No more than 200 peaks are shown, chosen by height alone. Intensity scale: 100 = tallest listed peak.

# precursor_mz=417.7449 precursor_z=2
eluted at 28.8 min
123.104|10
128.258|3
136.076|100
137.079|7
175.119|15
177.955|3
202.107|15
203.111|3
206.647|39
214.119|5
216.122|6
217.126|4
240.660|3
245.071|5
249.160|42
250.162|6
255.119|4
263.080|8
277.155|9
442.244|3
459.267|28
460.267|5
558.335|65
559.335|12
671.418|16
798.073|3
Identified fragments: 175.12 = y1 +R | 459.27 = y4 +NIG | 558.34 = y5 +V | 671.42 = y6 +L | 277.16 = b2 +YL | 442.24 = y4-NH3 | 249.16 = a2 | 214.12 = internal-VN | 136.08 = Y immonium | 137.08 = Y immonium 13C | 250.16 = a2 13C | 460.27 = y4 13C | 559.34 = y5 13C
Rank 1: YLVNIGR
P(correct): 99%
Close rivals: none found
Modifications: none; Calculated mass: 833.4759 Da; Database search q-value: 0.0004; From protein: Hydroxyacid dehydrogenase (PFDSM3638_01805, A0A5C0XQH7); Residues: 230-236; Organism: Pyrococcus furiosus; Residues whose order the peaks leave open: N4-G6

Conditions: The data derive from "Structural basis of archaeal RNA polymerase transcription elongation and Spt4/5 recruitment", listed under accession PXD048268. Derived from Pyrococcus furiosus. Experimental condition: material: His-tag affinity eluate from cell lysate; genotype: His-tagged rpoD (RNA polymerase subunit D); treatment: pulldown bait: His-tagged RNA polymerase; time: 12 hours growth; medium: half-strength SME with yeast extract, peptone, pyruvate; setting: 95 °C, anaerobic. Proteolysis was carried out with trypsin. Which instrument? Q Exactive HF.